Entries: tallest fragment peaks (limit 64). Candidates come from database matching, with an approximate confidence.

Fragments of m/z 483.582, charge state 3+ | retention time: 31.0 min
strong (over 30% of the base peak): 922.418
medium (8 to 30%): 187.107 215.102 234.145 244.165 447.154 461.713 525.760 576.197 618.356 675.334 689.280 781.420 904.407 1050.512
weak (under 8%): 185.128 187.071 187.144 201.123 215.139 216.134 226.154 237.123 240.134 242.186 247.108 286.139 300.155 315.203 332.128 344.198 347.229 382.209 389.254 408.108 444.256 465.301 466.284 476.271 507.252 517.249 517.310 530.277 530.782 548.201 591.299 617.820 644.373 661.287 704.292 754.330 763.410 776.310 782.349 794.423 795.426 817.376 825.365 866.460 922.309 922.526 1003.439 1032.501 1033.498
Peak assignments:
y2 +SK	234.145
y3 +L	347.229
y4 +E	476.271
y5 +D	591.299
y6 +M(+31.99)	754.330
y7 +A	825.365
y8 +P	922.418
y8²⁺	461.713
y9 +K	1050.512
y9²⁺	525.760
y11²⁺ +AI	617.820
y12²⁺ +D	675.334
b2 +VD	215.102
b3 +A	286.139
y2-H2O	216.134
y8-H2O	904.407
y9-H2O	1032.501
y9-NH3²⁺	517.249
a2	187.107
internal-AI	185.128
internal-DA	187.071
internal-LS	201.123
internal-KP	226.154
internal-IK	242.186
internal-DAI	300.155
internal-PAM(+31.99)	332.128
internal-M(+31.99)DE	408.108
internal-PAM(+31.99)D	447.154
internal-PAM(+31.99)DE	576.197
internal-PAM(+31.99)DEL	689.280
y9-H2O+i	1033.498
What it could be:
1. VDAIKPAM(+31.99)DELSK: highly likely, 90%
Calculated monoisotopic mass: 1447.7228 Da
Cleavages seen: 11 of 12
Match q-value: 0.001
Protein's organism: Chlorobaculum tepidum
Measured neutral mass: 1447.724 Da

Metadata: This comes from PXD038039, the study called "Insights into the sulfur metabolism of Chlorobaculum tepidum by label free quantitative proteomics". The sample originates from Chlorobaculum tepidum TLS. For digestion, trypsin was used. Fragmentation was carried out by HCD.